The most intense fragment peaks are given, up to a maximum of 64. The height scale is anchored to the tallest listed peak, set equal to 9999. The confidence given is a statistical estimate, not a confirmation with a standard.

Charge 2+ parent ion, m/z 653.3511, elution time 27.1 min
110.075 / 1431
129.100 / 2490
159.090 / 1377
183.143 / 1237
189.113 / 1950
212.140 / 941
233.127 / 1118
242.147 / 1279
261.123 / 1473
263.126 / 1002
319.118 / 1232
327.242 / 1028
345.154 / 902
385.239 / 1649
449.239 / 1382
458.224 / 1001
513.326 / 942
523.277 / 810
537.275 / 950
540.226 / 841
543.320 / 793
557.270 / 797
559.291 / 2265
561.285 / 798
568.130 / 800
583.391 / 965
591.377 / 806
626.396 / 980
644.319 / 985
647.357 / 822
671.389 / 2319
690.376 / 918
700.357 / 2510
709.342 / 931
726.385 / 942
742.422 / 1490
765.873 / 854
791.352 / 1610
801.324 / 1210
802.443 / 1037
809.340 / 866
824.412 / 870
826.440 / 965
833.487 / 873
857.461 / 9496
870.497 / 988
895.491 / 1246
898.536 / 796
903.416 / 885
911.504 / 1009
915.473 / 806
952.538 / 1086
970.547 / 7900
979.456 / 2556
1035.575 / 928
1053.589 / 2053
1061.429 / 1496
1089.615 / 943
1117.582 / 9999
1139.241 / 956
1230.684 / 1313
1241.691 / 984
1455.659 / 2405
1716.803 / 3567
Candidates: {"KVVWGTADIM[+15.9949]IG": "99%"}
Modifications: oxidation on M10; Monoisotopic mass: 1304.6799 Da; Matched intensity: 45%; Cleavages seen: 8 of 11; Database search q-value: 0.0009; Order not shown by the fragments: K1-V3, G5-T6
What each peak is: 449.239: y4; 979.456: y9; 327.242: b3; 513.326: b4; 671.389: b6; 742.422: b7; 857.461: b8; 970.547: b9; 1117.582: b10; 559.291: b10^2; 1230.684: b11; 915.473: y9-CH4SO; 952.538: b9-H2O; 1053.589: b10-CH4SO; 345.154: internal WGT; 159.090: Imm-W

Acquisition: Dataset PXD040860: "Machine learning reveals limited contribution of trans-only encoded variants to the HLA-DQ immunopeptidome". The sample is from Homo sapiens. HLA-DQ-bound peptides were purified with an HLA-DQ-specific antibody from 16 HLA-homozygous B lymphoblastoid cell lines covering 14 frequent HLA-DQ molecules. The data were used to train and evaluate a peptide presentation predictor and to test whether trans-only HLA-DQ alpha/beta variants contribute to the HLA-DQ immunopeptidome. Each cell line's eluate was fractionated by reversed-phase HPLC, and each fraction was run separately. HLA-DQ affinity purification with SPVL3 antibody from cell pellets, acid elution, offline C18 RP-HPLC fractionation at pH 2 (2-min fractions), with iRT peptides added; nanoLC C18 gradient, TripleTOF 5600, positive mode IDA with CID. Experimental condition: run type: fraction series; strain: IHW09063; material: HLA-homozygous B lymphoblastoid cells; medium: RPMI with 15% fetal bovine serum and sodium pyruvate; extract: HLA-DQ-bound peptides (SPVL3 antibody affinity eluate); fraction: RP-HPLC fraction 23. Protease digestion: not performed. The mass spectrometer was TripleTOF 5600.